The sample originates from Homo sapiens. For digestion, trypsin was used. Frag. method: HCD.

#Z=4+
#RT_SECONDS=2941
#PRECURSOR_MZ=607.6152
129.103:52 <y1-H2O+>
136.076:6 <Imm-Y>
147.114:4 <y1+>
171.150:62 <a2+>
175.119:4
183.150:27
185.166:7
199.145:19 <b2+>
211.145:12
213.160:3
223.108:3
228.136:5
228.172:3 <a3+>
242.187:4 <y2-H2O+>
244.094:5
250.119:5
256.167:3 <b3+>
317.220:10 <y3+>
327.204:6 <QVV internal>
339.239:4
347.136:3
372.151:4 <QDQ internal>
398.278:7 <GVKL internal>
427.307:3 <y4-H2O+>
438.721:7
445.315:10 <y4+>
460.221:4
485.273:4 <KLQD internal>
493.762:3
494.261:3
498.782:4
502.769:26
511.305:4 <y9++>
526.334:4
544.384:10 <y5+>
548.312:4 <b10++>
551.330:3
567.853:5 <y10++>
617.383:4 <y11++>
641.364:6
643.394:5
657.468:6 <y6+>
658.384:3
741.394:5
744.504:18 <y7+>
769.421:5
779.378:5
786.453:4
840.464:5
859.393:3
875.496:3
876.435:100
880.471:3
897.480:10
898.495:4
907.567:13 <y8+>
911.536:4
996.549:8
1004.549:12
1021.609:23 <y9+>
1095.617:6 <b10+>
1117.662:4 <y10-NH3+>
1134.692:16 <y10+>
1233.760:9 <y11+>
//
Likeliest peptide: VVGVKLQDQQVVINYSIVKGLK [almost certain, 99%]
Modified residues: none
Monoisotopic mass: 2426.4261 Da
Mass error: +2.3 ppm
Share of listed intensity explained: 50%
Bond coverage: 13 of 21
Taxon: Homo sapiens
Precursor neutral mass: 2426.432 Da
Stretches of unproven order: V4-Q10, G20-L21